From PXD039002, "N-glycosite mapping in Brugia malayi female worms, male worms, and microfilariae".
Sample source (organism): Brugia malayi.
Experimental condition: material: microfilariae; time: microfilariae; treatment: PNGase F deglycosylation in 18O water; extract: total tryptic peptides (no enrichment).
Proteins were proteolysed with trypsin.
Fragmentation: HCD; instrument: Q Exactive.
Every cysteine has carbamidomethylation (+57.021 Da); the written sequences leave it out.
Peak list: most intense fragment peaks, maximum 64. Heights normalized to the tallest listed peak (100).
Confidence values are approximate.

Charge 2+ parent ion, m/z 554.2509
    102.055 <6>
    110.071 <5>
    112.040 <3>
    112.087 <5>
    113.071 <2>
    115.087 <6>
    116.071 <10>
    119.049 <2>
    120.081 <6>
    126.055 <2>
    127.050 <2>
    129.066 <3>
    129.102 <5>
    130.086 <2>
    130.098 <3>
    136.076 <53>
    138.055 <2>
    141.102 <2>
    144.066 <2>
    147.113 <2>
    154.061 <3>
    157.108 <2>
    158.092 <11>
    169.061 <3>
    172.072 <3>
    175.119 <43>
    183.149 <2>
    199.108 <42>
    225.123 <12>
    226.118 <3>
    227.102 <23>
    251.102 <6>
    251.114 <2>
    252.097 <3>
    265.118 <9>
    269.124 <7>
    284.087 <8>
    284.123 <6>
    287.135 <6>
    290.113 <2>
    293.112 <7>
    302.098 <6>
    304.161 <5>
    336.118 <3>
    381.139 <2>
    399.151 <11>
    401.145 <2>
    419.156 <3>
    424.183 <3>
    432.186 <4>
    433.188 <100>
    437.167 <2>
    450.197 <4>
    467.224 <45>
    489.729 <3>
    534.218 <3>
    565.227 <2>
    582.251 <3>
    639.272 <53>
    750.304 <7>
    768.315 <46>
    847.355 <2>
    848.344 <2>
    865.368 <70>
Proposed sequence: (+42.01)-SIPEGDYER, very high
Modified residues: acetylation on the N-terminus
Elemental formula: C47H70N12O19
Calculated monoisotopic mass: 1106.4880 Da
Error: -0.7 ppm
Intensity explained: 85%
Bond coverage: 8 of 8
Protein match: BMA-CYC-2.2 (Bma-cyc-2.2, A0A0K0J057)
Organism: Brugia malayi
Observed mass: 1106.487 Da
Fragment ions:
ion	m/z
y7^2+	433.188
y7	865.368
imm(Y)	136.076
y5	639.272
y6	768.315
y3	467.224
y1	175.119
internal PE-CO	199.108
internal PE	227.102
b2-H2O	225.123
y1-NH3	158.092
internal PEGD	399.151
internal YE-CO	265.118
internal EGD-H2O	284.087
internal YE	293.112
y6-H2O	750.304
y2-NH3	287.135
internal EGD	302.098
a1	102.055
internal PEG	284.123
imm(R-NH3)	112.087
y2	304.161
y3-NH3	450.197
y4	582.251
y8^2+	489.729
internal GDY	336.118
y7-H2O^2+	424.183
y4-NH3	565.227
y7-NH3	848.344
y7-H2O	847.355
y1-H2O	157.108